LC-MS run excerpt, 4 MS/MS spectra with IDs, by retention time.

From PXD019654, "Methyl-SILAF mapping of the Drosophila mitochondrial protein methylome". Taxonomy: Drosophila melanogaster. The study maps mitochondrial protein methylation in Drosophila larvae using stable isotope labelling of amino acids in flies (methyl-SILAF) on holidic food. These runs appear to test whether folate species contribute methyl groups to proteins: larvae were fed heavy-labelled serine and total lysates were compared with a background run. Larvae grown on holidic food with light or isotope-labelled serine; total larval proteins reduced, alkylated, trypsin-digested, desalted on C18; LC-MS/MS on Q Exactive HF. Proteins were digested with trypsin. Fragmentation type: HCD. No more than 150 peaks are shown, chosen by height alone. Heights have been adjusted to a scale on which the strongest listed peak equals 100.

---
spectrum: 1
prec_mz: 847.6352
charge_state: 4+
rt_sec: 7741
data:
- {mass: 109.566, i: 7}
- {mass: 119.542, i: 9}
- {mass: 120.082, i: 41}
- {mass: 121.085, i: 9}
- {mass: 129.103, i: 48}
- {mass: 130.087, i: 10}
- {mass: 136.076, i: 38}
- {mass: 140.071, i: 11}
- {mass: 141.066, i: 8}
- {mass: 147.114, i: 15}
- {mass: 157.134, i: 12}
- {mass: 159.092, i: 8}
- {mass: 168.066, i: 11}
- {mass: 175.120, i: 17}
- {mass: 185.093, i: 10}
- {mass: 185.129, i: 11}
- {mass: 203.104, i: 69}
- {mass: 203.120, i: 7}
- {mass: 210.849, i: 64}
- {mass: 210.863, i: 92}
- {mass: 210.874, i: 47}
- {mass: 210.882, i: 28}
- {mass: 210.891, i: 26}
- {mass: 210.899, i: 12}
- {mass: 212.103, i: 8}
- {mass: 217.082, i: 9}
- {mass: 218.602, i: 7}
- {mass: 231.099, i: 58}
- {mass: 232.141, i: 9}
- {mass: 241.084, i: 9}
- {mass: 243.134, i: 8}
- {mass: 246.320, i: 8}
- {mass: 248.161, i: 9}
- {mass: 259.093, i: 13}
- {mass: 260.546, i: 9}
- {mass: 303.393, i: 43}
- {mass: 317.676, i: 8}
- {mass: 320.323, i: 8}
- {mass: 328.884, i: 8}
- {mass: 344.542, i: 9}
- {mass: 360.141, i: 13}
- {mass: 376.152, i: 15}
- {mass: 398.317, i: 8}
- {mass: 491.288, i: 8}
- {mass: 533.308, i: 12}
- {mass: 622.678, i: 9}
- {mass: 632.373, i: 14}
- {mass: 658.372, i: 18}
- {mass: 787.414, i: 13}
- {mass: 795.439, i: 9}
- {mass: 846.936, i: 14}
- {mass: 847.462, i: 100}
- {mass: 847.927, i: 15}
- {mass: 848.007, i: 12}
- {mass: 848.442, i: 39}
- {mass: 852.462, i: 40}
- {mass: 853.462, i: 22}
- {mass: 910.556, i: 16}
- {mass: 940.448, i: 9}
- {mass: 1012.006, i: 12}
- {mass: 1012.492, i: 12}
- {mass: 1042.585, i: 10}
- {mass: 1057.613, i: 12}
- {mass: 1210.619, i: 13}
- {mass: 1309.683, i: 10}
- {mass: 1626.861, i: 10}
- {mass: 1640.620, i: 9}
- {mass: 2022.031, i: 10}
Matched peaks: y1 = 175.12, y2 = 232.14, y5 = 533.31, y6 = 632.37, y7 = 795.44, y8 = 852.46, y11 = 1210.62, y12 = 1309.68, y15 = 1626.86, y19^2 = 1012.01, b2 = 231.10, b3 = 360.14, a2 = 203.10, Imm-F = 120.08, Imm-Y = 136.08, Imm-W = 159.09, Imm-F isotope = 121.09, y8 isotope = 853.46
Peptide: TEESLDDDC[Carbamidomethyl]WLHSGDLGFVDDKGYVSLTGR picked at isotope +1, probability 90%
Chemical formula: C145H216N38O54S
Explained intensity: 31%
Neutral mass: 3386.512 Da (M+1 peak)

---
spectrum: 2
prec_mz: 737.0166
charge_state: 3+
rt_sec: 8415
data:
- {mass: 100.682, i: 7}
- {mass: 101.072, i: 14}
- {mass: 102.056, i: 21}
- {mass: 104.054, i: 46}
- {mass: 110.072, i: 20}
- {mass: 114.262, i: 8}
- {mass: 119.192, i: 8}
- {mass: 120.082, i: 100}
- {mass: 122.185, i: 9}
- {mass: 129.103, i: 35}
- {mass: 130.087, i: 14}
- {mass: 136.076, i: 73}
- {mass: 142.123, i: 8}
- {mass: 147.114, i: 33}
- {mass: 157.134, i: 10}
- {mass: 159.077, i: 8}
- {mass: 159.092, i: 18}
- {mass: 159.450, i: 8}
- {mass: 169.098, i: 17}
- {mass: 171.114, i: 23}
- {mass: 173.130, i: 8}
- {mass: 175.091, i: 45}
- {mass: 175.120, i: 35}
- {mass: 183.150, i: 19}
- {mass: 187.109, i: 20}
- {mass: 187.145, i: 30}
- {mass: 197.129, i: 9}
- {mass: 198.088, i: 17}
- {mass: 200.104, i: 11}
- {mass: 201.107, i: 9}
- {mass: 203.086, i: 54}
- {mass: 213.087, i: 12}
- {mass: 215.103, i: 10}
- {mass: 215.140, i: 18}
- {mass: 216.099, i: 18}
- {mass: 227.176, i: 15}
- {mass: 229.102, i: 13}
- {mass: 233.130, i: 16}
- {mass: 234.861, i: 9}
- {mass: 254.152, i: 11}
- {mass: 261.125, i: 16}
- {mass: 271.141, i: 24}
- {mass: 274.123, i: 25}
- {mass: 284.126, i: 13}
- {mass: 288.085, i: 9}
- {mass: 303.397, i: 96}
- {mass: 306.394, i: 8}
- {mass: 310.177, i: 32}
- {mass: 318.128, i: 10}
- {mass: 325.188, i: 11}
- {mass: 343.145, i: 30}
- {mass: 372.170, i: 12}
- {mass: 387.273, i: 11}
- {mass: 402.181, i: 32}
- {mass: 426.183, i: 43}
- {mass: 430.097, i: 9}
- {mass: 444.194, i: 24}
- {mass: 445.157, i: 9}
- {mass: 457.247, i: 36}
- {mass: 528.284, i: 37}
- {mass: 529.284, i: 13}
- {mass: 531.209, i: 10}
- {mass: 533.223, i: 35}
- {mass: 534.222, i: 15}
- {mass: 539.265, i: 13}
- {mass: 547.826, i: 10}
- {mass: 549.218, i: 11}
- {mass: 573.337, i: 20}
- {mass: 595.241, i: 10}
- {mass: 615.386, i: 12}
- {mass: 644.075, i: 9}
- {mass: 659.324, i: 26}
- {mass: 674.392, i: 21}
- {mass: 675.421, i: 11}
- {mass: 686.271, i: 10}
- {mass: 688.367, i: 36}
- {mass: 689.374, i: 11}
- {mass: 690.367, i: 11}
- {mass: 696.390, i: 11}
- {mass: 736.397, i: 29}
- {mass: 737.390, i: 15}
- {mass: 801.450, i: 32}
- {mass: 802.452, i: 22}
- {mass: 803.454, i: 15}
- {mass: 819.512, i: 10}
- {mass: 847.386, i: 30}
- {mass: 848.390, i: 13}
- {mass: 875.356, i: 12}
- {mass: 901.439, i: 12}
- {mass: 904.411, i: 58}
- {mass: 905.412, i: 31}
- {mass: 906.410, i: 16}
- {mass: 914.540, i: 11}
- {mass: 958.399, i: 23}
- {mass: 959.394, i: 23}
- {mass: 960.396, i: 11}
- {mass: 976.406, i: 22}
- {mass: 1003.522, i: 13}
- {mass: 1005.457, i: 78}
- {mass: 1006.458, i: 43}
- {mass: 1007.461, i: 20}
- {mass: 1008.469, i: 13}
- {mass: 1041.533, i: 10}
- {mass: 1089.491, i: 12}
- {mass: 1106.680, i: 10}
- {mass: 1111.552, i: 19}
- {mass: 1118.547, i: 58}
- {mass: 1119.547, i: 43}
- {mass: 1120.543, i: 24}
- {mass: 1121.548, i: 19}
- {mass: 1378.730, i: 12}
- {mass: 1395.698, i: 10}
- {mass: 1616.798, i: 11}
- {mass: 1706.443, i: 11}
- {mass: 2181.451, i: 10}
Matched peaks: y1 = 147.11, y2 = 310.18, y3 = 457.25, y4 = 528.28, y5 = 659.32, y7 = 847.39, y8 = 904.41, y9 = 1005.46, y10 = 1118.55, b2 = 203.09, b3 = 274.12, b4 = 402.18, b5 = 533.22, b8 = 875.36, b9 = 976.41, b10 = 1089.49, y1-H2O = 129.10, y1-NH3 = 130.09, y8-NH3^2 = 444.19, b9-H2O = 958.40, a2 = 175.09, internal-TG = 159.08, internal-TI-CO = 187.15, internal-TI-H2O = 197.13, internal-NT-H2O = 198.09, internal-AQ = 200.10, internal-MP-CO = 201.11, internal-TI = 215.14, internal-NT = 216.10, internal-II = 227.18, internal-MP = 229.10, internal-AAQ = 271.14, internal-PMN = 343.15, Imm-Q = 101.07, Imm-M = 104.05, Imm-F = 120.08, Imm-Y = 136.08, y4 isotope = 529.28, b5 isotope = 534.22, y7 isotope = 848.39, y8 isotope = 905.41, y8 2nd isotope = 906.41, y9 isotope = 1006.46, y9 2nd isotope = 1007.46, y9 3rd isotope = 1008.47, y10 isotope = 1119.55, y10 2nd isotope = 1120.54, y10 3rd isotope = 1121.55
Peptide: MAAQMPMNTIITGGMMAFYK picked at isotope +2, probability 99%
Chemical formula: C96H155N23O26S5
Explained intensity: 58%
Neutral mass: 2208.028 Da (M+2 peak)

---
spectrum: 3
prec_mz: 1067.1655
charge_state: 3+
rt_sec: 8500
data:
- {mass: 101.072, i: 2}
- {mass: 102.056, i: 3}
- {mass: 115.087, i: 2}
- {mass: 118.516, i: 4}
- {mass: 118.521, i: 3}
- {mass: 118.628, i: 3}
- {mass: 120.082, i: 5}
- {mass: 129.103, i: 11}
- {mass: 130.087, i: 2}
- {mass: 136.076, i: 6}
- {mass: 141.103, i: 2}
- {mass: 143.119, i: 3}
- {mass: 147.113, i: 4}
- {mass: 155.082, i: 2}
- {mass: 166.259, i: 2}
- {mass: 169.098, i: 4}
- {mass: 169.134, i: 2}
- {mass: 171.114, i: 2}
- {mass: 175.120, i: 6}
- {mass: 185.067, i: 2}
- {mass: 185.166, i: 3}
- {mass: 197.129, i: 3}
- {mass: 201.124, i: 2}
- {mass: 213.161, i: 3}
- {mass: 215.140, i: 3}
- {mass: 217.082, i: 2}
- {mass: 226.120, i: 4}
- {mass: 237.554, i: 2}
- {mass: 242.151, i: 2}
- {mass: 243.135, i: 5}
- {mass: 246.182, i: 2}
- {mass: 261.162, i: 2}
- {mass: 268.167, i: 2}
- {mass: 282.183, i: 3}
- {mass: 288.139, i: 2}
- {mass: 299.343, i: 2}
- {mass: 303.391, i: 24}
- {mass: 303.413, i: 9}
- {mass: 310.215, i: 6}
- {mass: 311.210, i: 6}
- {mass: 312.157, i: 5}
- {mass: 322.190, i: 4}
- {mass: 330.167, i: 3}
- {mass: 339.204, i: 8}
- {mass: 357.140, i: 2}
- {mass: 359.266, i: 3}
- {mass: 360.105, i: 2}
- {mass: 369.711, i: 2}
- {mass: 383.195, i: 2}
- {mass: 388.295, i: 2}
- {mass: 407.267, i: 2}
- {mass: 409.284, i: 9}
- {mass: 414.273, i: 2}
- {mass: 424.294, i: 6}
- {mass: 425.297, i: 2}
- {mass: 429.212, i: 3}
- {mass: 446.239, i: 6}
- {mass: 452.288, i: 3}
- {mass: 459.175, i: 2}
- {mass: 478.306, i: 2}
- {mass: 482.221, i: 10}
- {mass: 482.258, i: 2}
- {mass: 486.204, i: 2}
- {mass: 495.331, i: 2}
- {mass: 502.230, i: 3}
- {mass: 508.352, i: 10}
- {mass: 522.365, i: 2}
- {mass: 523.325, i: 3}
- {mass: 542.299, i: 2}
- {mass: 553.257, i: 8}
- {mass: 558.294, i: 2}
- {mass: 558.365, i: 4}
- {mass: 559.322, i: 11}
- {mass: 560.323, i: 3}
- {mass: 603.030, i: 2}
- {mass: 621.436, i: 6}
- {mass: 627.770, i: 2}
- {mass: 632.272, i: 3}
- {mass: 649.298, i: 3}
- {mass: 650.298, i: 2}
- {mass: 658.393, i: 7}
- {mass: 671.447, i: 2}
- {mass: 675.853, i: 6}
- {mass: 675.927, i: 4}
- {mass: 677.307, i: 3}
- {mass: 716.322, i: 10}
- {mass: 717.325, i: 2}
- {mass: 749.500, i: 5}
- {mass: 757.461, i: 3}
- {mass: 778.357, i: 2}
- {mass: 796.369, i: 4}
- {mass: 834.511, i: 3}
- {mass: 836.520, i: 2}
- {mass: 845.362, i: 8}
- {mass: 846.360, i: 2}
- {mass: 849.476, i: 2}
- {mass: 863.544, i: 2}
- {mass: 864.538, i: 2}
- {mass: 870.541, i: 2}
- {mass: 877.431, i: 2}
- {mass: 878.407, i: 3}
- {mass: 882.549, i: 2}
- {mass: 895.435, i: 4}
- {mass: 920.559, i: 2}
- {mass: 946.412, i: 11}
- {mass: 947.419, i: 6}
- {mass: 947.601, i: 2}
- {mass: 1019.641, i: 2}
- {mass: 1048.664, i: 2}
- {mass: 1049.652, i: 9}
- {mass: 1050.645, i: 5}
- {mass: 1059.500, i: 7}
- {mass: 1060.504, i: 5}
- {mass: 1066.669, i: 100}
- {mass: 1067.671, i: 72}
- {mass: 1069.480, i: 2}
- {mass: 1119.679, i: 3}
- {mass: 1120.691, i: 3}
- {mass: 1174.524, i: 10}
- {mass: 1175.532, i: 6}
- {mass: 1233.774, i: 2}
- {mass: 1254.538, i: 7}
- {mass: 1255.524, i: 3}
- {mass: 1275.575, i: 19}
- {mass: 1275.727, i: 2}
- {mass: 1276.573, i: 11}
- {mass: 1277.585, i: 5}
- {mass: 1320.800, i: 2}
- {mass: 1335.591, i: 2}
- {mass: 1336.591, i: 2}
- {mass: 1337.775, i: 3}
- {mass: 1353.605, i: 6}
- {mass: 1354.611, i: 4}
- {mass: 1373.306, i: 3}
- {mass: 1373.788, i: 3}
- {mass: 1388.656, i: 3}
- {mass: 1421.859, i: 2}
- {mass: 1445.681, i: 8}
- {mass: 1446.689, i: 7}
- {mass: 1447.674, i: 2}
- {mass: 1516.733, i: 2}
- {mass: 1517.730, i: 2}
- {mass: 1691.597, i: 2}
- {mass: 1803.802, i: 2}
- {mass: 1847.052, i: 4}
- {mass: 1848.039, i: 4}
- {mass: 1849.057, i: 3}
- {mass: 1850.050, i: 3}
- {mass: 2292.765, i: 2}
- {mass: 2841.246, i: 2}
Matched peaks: y1 = 175.12, y2 = 322.19, y3 = 482.22, y4 = 553.26, y5 = 716.32, y6 = 845.36, y7 = 946.41, y8 = 1059.50, y9 = 1174.52, y10 = 1275.58, y11 = 1388.66, y12 = 1445.68, y13 = 1516.73, b5 = 502.23, b6 = 649.30, b7 = 796.37, b8 = 895.44, b11 = 1254.54, b12 = 1353.61, b4-NH3 = 357.14, b6-NH3 = 632.27, b7-H2O = 778.36, b8-H2O = 877.43, b8-NH3 = 878.41, b12-H2O = 1335.59, a1 = 101.07, internal-AGI = 242.15, internal-LES-H2O = 312.16, internal-LES = 330.17, internal-DDE = 360.11, internal-VDDE = 459.18, Imm-E = 102.06, Imm-F = 120.08, Imm-Y = 136.08, b6 isotope = 650.30, y5 isotope = 717.33, y6 isotope = 846.36, y7 isotope = 947.42, y8 isotope = 1060.50, y9 isotope = 1175.53, y10 isotope = 1276.57, y10 2nd isotope = 1277.59, b12-H2O isotope = 1336.59, b12 isotope = 1354.61, y12 isotope = 1446.69, y13 isotope = 1517.73
Peptide: QSTGQFFVDDEVLESAGITDLTEYAC[Carbamidomethyl]FR picked at isotope +1, probability 99%
Chemical formula: C140H208N34O50S
Explained intensity: 31%
Neutral mass: 3198.475 Da (M+1 peak)

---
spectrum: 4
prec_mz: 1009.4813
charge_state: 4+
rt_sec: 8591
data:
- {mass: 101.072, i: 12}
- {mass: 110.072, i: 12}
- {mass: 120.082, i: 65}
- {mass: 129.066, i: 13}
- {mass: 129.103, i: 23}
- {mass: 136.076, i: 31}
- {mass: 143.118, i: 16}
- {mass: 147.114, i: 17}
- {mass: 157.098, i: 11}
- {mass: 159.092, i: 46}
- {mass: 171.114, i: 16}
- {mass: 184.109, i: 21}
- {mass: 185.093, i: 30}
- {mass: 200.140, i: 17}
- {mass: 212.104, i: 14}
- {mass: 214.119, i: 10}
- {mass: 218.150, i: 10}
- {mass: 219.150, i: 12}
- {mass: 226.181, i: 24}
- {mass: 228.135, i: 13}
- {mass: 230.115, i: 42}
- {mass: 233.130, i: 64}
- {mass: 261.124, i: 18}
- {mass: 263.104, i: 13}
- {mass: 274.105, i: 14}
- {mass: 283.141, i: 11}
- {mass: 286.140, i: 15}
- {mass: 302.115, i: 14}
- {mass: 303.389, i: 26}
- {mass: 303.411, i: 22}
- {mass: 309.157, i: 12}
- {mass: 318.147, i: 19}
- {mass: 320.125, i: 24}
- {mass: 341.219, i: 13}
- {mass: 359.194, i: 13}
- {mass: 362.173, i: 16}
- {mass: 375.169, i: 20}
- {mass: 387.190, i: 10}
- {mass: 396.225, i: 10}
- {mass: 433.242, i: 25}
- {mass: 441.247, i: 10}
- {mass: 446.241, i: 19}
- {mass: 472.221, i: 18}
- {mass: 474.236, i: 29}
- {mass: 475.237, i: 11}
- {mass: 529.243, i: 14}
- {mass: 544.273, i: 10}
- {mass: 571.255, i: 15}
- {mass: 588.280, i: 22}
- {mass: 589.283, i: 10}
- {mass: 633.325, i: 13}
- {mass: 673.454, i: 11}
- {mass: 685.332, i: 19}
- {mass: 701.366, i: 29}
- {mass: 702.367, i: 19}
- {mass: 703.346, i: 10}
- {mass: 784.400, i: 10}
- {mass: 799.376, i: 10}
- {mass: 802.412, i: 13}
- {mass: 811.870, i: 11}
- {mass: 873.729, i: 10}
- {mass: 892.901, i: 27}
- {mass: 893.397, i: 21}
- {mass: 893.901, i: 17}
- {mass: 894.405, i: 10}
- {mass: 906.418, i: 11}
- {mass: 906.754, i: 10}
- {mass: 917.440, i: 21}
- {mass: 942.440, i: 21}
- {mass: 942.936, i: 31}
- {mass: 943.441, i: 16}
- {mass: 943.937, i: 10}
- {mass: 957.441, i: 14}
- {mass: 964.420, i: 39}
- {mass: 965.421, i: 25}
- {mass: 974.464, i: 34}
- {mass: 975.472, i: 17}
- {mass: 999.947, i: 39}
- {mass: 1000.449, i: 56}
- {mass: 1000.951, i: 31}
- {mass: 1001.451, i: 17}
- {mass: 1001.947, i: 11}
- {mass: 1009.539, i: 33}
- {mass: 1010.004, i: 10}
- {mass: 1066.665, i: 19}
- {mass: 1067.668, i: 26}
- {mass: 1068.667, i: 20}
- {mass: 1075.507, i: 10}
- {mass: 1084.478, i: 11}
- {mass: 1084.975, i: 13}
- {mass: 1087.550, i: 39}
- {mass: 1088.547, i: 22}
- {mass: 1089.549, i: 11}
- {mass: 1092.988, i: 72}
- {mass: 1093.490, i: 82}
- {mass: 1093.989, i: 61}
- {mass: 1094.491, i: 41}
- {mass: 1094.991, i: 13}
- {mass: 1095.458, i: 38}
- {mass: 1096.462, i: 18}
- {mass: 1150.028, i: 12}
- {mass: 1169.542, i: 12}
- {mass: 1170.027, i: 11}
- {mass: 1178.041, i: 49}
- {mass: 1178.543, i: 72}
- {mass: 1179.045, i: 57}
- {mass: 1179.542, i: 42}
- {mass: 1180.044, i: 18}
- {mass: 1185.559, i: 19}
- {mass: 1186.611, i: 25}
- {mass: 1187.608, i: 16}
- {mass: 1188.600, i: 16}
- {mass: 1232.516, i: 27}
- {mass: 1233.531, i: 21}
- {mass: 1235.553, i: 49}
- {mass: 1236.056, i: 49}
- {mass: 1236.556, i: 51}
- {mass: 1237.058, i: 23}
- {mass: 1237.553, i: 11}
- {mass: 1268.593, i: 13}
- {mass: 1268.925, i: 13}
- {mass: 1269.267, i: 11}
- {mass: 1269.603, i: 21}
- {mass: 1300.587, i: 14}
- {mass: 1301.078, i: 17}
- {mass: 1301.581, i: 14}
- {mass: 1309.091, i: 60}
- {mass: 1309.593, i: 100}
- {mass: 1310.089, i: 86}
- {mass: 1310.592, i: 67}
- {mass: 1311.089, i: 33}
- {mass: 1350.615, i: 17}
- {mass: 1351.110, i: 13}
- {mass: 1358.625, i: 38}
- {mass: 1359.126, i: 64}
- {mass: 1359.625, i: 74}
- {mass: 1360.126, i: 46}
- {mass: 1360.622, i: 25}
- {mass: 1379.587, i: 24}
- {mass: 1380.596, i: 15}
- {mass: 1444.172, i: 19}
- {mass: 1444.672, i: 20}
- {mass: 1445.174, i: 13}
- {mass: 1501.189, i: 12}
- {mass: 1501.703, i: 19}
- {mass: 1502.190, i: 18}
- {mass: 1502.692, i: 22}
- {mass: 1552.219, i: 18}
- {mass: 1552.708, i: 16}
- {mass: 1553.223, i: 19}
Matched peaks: y1 = 147.11, y2 = 218.15, y4 = 433.24, y6 = 633.33, y9 = 964.42, y10 = 1095.46, y11 = 1232.52, y12 = 1379.59, y15^2 = 892.90, y16^2 = 942.44, y17^2 = 999.95, y18^2 = 1092.99, y20^2 = 1178.04, y21^2 = 1235.55, y22^2 = 1309.09, y23^2 = 1358.63, y26^2 = 1501.19, b2 = 129.07, b3 = 230.12, b8 = 703.35, y1-H2O = 129.10, y2-H2O = 200.14, y5-H2O = 544.27, y18-NH3^2 = 1084.48, b3-H2O = 212.10, b4-H2O = 309.16, b5-H2O = 472.22, b6-H2O = 529.24, b8-H2O = 685.33, b9-H2O = 799.38, b13-H2O = 1185.56, a2 = 101.07, internal-GI-CO = 143.12, internal-GV = 157.10, internal-GI = 171.11, internal-VN = 214.12, internal-NL = 228.14, internal-PY-CO = 233.13, internal-PY = 261.12, internal-FD = 263.10, internal-TDG = 274.11, internal-DGI = 286.14, internal-WD = 302.12, internal-PYG = 318.15, internal-FDG = 320.13, internal-TPY = 362.17, internal-PYGG = 375.17, internal-LTDG = 387.19, internal-PYGGV = 474.24, internal-PYGGVN = 588.28, Imm-H = 110.07, Imm-F = 120.08, Imm-Y = 136.08, Imm-W = 159.09, internal-PYGGV isotope = 475.24, internal-PYGGVN isotope = 589.28, y15^2 isotope = 893.40, y15^2 2nd isotope = 893.90, y15^2 3rd isotope = 894.41, y16^2 isotope = 942.94, y16^2 2nd isotope = 943.44, y16^2 3rd isotope = 943.94, y9 isotope = 965.42, y17^2 isotope = 1000.45, y17^2 2nd isotope = 1000.95, y17^2 3rd isotope = 1001.45, y18-NH3^2 isotope = 1084.98, y18^2 isotope = 1093.49, y18^2 2nd isotope = 1093.99, y18^2 3rd isotope = 1094.49, y10 isotope = 1096.46, y20^2 isotope = 1178.54, y20^2 2nd isotope = 1179.05, y20^2 3rd isotope = 1179.54, y11 isotope = 1233.53, y21^2 isotope = 1236.06, y21^2 2nd isotope = 1236.56, y21^2 3rd isotope = 1237.06, y22^2 isotope = 1309.59, y22^2 2nd isotope = 1310.09, y22^2 3rd isotope = 1310.59, y23^2 isotope = 1359.13, y23^2 2nd isotope = 1359.63, y23^2 3rd isotope = 1360.13, y12 isotope = 1380.60, y26^2 isotope = 1501.70
Peptide: GATPYGGVNLTDGIVFDGLWDVYNKFHMGNC[Carbamidomethyl]AENTAK picked at isotope +3, probability 99%
Chemical formula: C179H263N47O56S2
Explained intensity: 70%
Neutral mass: 4033.896 Da (M+3 peak)